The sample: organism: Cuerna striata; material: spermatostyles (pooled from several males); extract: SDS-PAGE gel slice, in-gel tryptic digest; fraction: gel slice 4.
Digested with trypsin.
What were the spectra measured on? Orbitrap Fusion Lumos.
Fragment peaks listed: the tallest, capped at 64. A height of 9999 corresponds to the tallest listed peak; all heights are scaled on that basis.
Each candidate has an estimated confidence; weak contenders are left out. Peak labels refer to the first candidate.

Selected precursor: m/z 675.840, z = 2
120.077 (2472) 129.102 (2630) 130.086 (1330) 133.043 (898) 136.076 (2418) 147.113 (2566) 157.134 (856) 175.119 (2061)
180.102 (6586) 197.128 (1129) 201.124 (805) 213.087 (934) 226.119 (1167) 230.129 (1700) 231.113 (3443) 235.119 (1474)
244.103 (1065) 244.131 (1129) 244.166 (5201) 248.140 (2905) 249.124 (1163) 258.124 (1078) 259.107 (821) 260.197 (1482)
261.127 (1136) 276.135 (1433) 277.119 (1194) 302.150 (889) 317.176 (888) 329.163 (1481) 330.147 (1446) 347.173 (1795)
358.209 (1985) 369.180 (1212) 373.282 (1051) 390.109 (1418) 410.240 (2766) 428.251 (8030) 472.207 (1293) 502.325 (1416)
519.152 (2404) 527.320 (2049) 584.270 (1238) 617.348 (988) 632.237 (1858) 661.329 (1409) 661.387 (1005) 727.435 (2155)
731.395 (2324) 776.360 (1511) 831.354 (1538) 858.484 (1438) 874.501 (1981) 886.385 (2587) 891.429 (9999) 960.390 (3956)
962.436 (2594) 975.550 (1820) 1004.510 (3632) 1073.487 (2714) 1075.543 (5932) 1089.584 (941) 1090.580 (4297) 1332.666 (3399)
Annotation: 147.113 = y(1)+, 260.197 = y(2)+, 373.282 = y(3)+, 502.325 = y(4)+, 617.348 = y(5)+, 731.395 = y(6)+, 891.429 = y(7)+, 1004.510 = y(8)+, 1075.543 = y(9)+, 276.135 = b(2)+, 347.173 = b(3)+, 129.102 = y(1)-H2O+, 130.086 = y(1)-NH3+, 258.124 = b(2)-H2O+, 259.107 = b(2)-NH3+, 329.163 = b(3)-H2O+, 330.147 = b(3)-NH3+, 831.354 = b(7)-H2O+, 960.390 = b(8)-H2O+, 248.140 = a(2)+, 390.109 = C(cam)ND internal, 472.207 = NDEL internal, 519.152 = C(cam)NDE internal, 133.043 = imm(C(cam))
Top hit: QFAIC(cam)NDELLK, confident, 99%
PTMs: carbamidomethylation on C5; Molecular formula: C59H95N15O19S; Calculated mass: 1349.6649 Da; Explained intensity: 40%; Cleavages seen: 9 of 10; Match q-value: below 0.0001; Neutral mass: 1349.665 Da
Probable co-eluting peptide: IM(ox)NTFSIVPSPK, 2+, precursor 675.36. Ions: 244.166 = y(2)+, 261.127 = b(2)+, 428.251 = y(4)+, 527.320 = y(5)+, 727.435 = y(7)+, 874.501 = y(8)+, 975.550 = y(9)+